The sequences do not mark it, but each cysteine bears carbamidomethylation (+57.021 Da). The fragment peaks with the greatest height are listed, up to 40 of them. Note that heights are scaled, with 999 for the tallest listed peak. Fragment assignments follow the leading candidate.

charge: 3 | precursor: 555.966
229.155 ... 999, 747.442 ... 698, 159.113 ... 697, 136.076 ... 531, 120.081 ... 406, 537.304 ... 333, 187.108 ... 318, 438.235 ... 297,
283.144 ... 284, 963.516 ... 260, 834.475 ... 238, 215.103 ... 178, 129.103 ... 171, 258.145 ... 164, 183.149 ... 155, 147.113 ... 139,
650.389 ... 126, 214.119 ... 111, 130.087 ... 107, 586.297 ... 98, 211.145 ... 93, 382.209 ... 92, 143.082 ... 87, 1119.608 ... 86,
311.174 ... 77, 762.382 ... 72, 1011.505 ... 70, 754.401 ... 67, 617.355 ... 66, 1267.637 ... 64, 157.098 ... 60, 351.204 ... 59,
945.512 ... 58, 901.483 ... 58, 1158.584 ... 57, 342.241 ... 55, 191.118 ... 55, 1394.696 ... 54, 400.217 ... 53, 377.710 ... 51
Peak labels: 120.081 imm F, 129.103 y1-H2O, 130.087 y1-NH3, 143.082 internal AA, 147.113 y1, 157.098 internal GV, 159.113 a2, 183.149 internal PI-CO, 187.108 b2, 211.145 internal PI, 214.119 internal AAA, 258.145 b3, 311.174 b4-H2O, 351.204 y3, 382.209 b5-H2O, 400.217 b5, 438.235 y4, 537.304 y5, 586.297 b7-H2O, 650.389 y6, 747.442 y7, 834.475 y8, 945.512 y9-H2O, 963.516 y9, 1119.608 y11
Possible identities:
- SVAAAFGVESPIVSGFK	very high
Formula: C77H120N18O23 | Cleavages seen: 12 of 16 | Protein's organism: Sordaria macrospora

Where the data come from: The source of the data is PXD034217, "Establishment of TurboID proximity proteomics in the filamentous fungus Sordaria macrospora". Taxon: Sordaria macrospora. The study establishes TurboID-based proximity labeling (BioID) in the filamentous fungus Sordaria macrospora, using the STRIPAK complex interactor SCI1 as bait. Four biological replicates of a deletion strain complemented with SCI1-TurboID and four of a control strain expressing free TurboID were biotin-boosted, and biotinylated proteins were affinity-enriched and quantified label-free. Mycelium ground in liquid nitrogen, lysed, SDS-denatured; biotinylated proteins enriched on Strep-Tactin Sepharose, short SDS-PAGE, in-gel trypsin digest, C18 StageTips; nanoLC C18 50 cm, Q Exactive HF, HCD, label-free quantification (MaxQuant). Experimental condition: material: mycelium; medium: Sordaria Westergaard's medium with 50 nM biotin and 40 mg/L arginine; time: 4 days growth; treatment: biotin boost 10 µM, 30 min; extract: biotin affinity purification (Strep-Tactin). The proteins underwent trypsin digestion. Mass spectrometer used: Q Exactive HF. Multiply charged fragments may be listed at their singly charged m/z, since the data were charge-deconvoluted.